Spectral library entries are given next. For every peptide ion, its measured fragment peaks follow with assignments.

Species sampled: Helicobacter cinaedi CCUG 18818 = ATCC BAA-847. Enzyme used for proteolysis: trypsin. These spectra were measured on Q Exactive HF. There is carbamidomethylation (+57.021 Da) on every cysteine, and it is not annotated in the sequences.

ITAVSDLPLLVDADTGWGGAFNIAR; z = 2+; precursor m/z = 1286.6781
143.118 9 internal AV-CO
171.113 9 internal AV
173.092 6 internal TA
175.119 17 y1
183.149 12 internal LP-CO
197.129 22 b2-H2O
211.144 23 internal LP
215.138 11 b2
246.156 16 y2
268.165 57 b3-H2O
272.161 13 internal TAV
286.176 23 b3
302.135 9 internal VSD
316.150 14 internal SDL
324.228 30 internal LPL
354.238 7
355.154 6
357.250 25 a4
373.171 16 internal AVSD
385.245 22 b4
423.296 10 internal PLLV
429.236 8
438.197 10
452.213 13
453.304 8
456.205 15
470.224 23
473.282 14 y4
474.219 18
486.257 9
488.235 14
538.322 9 internal PLLVD
542.287 7
551.281 11
559.310 9 a6
569.292 34 b6-H2O
583.308 20
587.304 50 b6
601.318 15
620.352 13 y5
655.369 12
672.392 9 a7
682.378 14 b7-H2O
691.389 6 y6
700.386 18 b7
724.390 7
748.407 12 y7
797.446 10 b8
805.433 42 y8
910.524 9 b9
937.485 6
991.509 13 y9
1048.533 34 y10
1149.581 71 y11
1264.607 27 y12
1335.645 54 y13
1450.671 74 y14
1549.745 58 y15
1551.725 13
1662.823 25 y16
1775.917 9 y17
1872.978 93
1873.958 100
1874.933 38
Probability correct: 99%